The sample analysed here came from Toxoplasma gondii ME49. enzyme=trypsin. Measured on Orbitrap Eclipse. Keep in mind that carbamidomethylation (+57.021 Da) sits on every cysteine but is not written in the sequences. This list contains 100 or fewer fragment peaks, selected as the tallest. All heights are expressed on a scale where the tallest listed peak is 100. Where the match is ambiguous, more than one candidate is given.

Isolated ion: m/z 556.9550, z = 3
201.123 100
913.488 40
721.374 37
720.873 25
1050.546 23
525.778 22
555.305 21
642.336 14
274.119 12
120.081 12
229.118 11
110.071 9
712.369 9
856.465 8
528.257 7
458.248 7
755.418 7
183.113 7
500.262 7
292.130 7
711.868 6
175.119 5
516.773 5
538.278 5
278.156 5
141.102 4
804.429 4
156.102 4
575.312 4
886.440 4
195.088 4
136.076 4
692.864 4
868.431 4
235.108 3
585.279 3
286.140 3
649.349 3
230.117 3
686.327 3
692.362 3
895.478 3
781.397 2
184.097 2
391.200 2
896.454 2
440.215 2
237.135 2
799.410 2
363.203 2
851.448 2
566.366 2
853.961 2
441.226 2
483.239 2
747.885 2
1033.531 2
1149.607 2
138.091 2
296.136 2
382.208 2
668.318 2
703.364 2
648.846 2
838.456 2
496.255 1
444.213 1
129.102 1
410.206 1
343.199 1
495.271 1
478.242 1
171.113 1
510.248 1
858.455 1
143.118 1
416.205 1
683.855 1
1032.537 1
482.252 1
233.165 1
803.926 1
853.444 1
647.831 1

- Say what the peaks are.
  175.119 -> y1 +R, 458.248 -> y3 +PW, 555.305 -> y4 +P, 278.156 -> y4++, 642.336 -> y5 +S, 755.418 -> y6 +L, 856.465 -> y7 +T, 913.488 -> y8 +G, 1050.546 -> y9 +H, 525.778 -> y9++, 1149.607 -> y10 +V, 575.312 -> y10++, 648.846 -> y11++ +F, 692.362 -> y12++ +S, 720.873 -> y13++ +G, 229.118 -> b2 +DL, 286.140 -> b3 +G, 441.226 -> y3-NH3, 538.278 -> y4-NH3, 838.456 -> y7-H2O, 895.478 -> y8-H2O, 896.454 -> y8-NH3, 1032.537 -> y9-H2O, 1033.531 -> y9-NH3, 516.773 -> y9-H2O++, 683.855 -> y12-NH3++, 711.868 -> y13-H2O++, 201.123 -> a2, 143.118 -> int(LG-CO), 171.113 -> int(LG), 195.088 -> int(HG), 235.108 -> int(SF), 237.135 -> int(VH), 274.119 -> int(GSF-H2O), 292.130 -> int(GSF), 296.136 -> int(HGT), 391.200 -> int(GSFV), 110.071 -> imm. H, 120.081 -> imm. F, 692.864 -> y12++ isotope, 712.369 -> y13-H2O++ isotope, 721.374 -> y13++ isotope

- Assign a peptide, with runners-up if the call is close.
  DLGSFVHGTLSPPWR
How sure: near certain, 99%
Next best: none